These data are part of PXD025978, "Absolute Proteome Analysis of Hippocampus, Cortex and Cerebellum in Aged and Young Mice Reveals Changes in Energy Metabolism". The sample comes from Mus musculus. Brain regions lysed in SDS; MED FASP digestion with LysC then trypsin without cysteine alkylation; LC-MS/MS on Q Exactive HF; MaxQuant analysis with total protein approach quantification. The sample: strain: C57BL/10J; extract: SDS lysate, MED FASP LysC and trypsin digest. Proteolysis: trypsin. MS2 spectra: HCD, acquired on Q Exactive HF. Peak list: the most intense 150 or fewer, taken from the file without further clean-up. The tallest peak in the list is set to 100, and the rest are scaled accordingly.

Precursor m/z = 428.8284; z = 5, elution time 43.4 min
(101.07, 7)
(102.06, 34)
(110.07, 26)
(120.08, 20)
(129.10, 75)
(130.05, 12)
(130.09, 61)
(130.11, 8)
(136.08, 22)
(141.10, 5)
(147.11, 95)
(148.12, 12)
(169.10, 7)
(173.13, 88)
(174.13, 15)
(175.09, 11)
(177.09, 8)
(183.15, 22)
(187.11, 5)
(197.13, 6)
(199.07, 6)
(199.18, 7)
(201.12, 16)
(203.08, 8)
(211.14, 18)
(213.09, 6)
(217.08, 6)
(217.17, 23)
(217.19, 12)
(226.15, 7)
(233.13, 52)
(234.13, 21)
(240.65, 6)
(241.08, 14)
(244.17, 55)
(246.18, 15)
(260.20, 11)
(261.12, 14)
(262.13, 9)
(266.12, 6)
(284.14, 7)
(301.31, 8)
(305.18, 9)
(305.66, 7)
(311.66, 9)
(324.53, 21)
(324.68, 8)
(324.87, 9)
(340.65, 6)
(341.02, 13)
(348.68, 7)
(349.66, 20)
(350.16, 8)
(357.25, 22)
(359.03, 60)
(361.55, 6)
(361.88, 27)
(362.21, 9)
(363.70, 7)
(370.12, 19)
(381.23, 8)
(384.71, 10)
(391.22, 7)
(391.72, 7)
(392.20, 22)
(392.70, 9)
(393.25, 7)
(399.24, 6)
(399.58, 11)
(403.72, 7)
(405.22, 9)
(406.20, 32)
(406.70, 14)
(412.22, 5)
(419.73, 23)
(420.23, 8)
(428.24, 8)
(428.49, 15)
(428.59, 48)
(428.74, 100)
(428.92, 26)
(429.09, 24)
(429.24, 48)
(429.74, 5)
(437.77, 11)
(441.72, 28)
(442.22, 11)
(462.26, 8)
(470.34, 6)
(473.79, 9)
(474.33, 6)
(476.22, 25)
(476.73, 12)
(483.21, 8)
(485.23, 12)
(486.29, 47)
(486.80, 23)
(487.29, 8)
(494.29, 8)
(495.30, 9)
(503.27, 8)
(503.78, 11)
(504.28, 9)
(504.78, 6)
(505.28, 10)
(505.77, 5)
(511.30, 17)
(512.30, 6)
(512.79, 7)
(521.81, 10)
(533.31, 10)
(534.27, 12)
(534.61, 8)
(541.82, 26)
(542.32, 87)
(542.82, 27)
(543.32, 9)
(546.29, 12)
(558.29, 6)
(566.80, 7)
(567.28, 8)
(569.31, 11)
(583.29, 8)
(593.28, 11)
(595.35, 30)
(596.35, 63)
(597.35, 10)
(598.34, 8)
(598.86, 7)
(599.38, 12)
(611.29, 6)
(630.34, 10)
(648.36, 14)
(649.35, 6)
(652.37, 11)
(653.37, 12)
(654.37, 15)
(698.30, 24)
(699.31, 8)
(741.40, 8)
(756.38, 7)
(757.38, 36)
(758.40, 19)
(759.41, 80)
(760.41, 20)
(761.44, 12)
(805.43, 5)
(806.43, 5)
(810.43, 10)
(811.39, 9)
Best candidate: DHRGTMIASEAPLLHHQVK (0.99)
Chemical formula: C92H150N30O27S | Share of listed intensity explained: 28% | Protein match: Large ribosomal subunit protein uL24m (Mrpl24, Q9CQ06) | Location: 103-121 | Order taken from the database: D1-T5, H16-Q17
Peaks accounted for: y1 at 147.11, y2 at 246.18, y4 at 511.30, y5 at 648.36, y5++ at 324.68, y6 at 761.44, y6++ at 381.23, y7++ at 437.77, y8++ at 486.29, y8+++ at 324.53, y9++ at 521.81, y10+++ at 391.22, b5++ at 284.14, b6 at 698.30, b6++ at 349.66, b7 at 811.39, b7++ at 406.20, b8++ at 441.72, b9++ at 485.23, y1-H2O at 129.10, y1-NH3 at 130.09, b6-H2O++ at 340.65, b9-H2O++ at 476.22, Imm-Q at 101.07, Imm-E at 102.06, Imm-H at 110.07, y1-H2O iso1 at 130.11, y1 iso1 at 148.12, y8+++ iso1 at 324.87, b6++ iso1 at 350.16, b7++ iso1 at 406.70, b8++ iso1 at 442.22, y8++ iso1 at 486.80, y8++ iso2 at 487.29, y4 iso1 at 512.30, b6 iso1 at 699.31